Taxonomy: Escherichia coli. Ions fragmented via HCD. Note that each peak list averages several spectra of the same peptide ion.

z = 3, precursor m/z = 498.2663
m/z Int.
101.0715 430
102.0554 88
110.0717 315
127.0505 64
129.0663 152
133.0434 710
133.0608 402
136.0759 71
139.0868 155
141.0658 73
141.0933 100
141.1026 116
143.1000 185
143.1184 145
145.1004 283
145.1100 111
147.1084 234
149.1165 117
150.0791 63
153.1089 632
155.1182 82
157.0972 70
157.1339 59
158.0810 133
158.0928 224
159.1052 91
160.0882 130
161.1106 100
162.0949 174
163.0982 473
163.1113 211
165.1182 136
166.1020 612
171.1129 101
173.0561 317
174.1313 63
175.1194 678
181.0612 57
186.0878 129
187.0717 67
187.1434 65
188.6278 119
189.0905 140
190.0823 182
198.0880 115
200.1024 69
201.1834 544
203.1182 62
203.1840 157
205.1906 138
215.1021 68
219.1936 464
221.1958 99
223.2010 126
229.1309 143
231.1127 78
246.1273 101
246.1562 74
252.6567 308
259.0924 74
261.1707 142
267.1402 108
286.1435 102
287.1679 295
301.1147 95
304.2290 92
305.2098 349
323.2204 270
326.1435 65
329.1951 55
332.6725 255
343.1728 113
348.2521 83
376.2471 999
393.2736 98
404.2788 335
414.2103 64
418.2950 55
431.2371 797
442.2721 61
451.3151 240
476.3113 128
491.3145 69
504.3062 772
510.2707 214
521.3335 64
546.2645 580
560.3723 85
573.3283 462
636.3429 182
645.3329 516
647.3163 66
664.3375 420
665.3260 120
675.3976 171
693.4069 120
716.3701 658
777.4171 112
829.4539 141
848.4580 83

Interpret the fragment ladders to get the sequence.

Precursor m/z = 498.2663, charge = 3+, neutral mass = 1491.777 Da.

We read the y series from the C-terminus, starting from water plus a proton (19.018):
y1 175.1194: +156.1016 = R
y2 246.1562: +71.0368 = A
y4 431.2371: +185.0809 = possibly A + N, or G + Q (order not shown)
y5 546.2645: +115.0274 = D
y6 645.3329: +99.0684 = V
y7 716.3701: +71.0372 = A
y8 829.4539: +113.0838 = L/I
MH+ minus the last y ion: 663.33 = an unread stretch

b ions in order from the N-terminus, measured from a proton (1.007):
b1 376.2471: +375.2398 = A with the terminal +304.21
b2 504.3062: +128.0591 = Q
b? 664.3375: +160.0313 = possibly C + G (order not shown)
b? 777.4171: +113.0796 = L/I
b? 848.4580: +71.0409 = A

These singly charged ions give only part of the sequence: (+304.21)-AQ[160.0313]LAVD[185.0809]AR. Any L could be I.

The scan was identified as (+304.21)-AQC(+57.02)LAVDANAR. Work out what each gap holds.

160.0313: C(+57.02), 160.031 by calculation
185.0809: AN, 185.080 by calculation
Its calculated mass is 1491.777 Da, and the precursor gives 1491.777.

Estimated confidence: 0.99
Fragment matches: imm Q at 101.07, imm C(cam) at 133.04, y1-NH3 at 158.09, y1 at 175.12, y2-NH3 at 229.13, y2 at 246.16, internal AVD at 286.14, internal DAN at 301.11, cleaved tag at 305.21, y3-NH3 at 343.17, a1 at 348.25, b1 at 376.25, y4-NH3 at 414.21, y4 at 431.24, a2 at 476.31, b2 at 504.31, y5 at 546.26, a3 at 636.34, y6 at 645.33, b3-NH3 at 647.32, b3 at 664.34, y7 at 716.37, b4 at 777.42, y8 at 829.45, b5 at 848.46